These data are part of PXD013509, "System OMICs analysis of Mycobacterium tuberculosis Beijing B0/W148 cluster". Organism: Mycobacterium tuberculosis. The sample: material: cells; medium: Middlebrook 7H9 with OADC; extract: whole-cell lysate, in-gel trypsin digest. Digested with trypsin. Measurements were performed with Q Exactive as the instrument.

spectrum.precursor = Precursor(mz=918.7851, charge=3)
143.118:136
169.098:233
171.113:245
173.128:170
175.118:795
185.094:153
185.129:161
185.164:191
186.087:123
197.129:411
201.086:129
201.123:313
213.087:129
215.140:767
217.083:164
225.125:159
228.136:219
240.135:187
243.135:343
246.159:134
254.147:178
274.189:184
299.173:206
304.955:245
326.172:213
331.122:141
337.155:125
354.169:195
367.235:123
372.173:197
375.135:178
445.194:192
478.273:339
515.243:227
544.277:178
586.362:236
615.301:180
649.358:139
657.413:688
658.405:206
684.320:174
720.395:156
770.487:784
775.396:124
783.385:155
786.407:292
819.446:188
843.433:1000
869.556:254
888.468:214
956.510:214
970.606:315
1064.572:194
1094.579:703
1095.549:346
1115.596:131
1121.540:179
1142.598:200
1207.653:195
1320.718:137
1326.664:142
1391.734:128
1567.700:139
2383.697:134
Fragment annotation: 175.12: y1; 246.16: y2; 786.41: y8; 843.43: y9; 956.51: y10; 1142.60: y12; 217.08: b2; 445.19: b4; 684.32: b7; 783.39: b8; 228.14: internal IGG; 240.14: internal PAA; 299.17: internal NIA; 326.17: internal IDP; 375.14: internal C[+57.0215]VD
Proposed sequence: TDIDPAAVDDVIAGC[+57.0215]VDAIGGQAGNIAR [fairly confident]
PTMs: carbamidomethylation on C15 | Molecular formula: C114H188N34O43S | Calculated mass: 2753.3290 Da | Intensity explained: 27% | Backbone bonds with an ion: 10 of 27 | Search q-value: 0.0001 | Protein's organism: Mycobacterium tuberculosis | Measured neutral mass: 2753.333 Da | Order not fixed by the main ion series: T1-D2, I3-D4, P5-A7, D9-V16, D17-A18, G21-I26
Another precursor seems to contribute: DTNLALLPIGYADGVFR, charge 2, m/z 917.99; its peaks: 331.12: b3; 478.27: y4; 515.24: b5; 1207.65: y11